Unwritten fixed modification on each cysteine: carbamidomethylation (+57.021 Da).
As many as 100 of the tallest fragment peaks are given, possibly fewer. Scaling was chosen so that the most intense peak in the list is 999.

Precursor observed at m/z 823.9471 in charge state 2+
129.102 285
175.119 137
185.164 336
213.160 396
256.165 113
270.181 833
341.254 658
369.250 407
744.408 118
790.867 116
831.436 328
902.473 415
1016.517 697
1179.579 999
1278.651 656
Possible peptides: {"VLGVVYNASNNELVR": "99%"}
Calculated monoisotopic mass: 1645.8788 Da; Error: +0.5 ppm; Explained intensity: 94%; Bonds covered: 9 of 14; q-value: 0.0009; Precursor neutral mass: 1645.880 Da
Fragment matches:
y1	175.119
y6	744.408
y7	831.436
y8	902.473
y9	1016.517
y10	1179.579
y11	1278.651
b2	213.160
b3	270.181
b4	369.250
a2	185.164
a4	341.254
internal GVV	256.165

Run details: The sample: organism: Medusavirus; material: purified virus particles; extract: whole virion proteins, tryptic digest; genome: AP018495. Enzyme: trypsin. The experiment used Q Exactive Plus as its mass spectrometer.